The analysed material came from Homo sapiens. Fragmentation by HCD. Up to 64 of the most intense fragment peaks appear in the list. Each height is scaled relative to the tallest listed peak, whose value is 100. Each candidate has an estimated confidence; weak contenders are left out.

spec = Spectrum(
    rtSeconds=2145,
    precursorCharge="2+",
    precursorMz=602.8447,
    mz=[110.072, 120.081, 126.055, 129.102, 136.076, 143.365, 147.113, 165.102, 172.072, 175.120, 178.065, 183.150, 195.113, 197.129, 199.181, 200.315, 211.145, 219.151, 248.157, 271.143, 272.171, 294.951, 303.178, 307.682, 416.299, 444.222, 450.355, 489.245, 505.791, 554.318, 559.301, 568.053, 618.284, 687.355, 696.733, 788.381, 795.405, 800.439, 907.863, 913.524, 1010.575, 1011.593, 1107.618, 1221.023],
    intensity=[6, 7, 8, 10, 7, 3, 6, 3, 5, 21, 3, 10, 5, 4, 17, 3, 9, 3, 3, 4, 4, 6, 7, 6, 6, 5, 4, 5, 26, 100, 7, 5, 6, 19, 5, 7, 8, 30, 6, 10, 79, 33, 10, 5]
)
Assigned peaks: 175.12 (y1+ +R) | 303.18 (y2+ +Q) | 559.30 (y4+ +QQ) | 687.36 (y5+ +Q) | 800.44 (y6+ +L) | 913.52 (y7+ +L) | 1010.58 (y8+ +P) | 505.79 (y8++) | 1107.62 (y9+ +P) | 554.32 (y9++) | 195.11 (b2+ +PP) | 183.15 (int PL-CO) | 211.15 (int PL)
Peptide: PPPLLQQQQR
Probability correct: 0.99
Alternative assignments: none found
PTMs: none | Molecular formula: C53H89N17O15 | Backbone bonds with an ion: 8 of 9